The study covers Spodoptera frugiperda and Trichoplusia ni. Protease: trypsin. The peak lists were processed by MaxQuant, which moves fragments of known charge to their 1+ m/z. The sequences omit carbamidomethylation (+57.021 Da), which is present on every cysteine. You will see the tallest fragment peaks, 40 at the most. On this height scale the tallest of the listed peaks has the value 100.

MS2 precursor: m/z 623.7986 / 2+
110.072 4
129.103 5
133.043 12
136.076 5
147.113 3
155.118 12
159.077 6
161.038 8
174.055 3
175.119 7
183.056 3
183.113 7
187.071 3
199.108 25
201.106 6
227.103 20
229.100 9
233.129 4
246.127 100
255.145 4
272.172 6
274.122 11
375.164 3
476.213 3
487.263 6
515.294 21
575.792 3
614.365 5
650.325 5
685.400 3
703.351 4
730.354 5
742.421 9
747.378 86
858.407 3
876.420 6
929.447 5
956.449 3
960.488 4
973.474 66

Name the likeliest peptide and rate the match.
CLPEPYNTPR, 0.99

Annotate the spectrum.
| m/z | ion |
|---|---|
| 133.043 | a_1 |
| 136.076 | imm(Y) |
| 175.119 | y_1 |
| 199.108 | internal TP |
| 227.103 | internal PE |
| 246.127 | a_2 |
| 255.145 | y_2-NH3 |
| 272.172 | y_2 |
| 274.122 | b_2 |
| 375.164 | internal PYN |
| 476.213 | internal PYNT |
| 487.263 | y_4 |
| 650.325 | y_5 |
| 730.354 | y_6-NH3 |
| 747.378 | y_6 |
| 858.407 | y_7-H2O |
| 876.420 | y_7 |
| 956.449 | y_8-NH3 |
| 973.474 | y_8 |

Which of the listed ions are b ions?
b2.

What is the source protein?
Acetyl-CoA carboxylase isoform X1 (LOC118280471, A0A9R0E1S2, Spodoptera frugiperda), residues 896 to 905 (not unique: other genes encoding it, 1).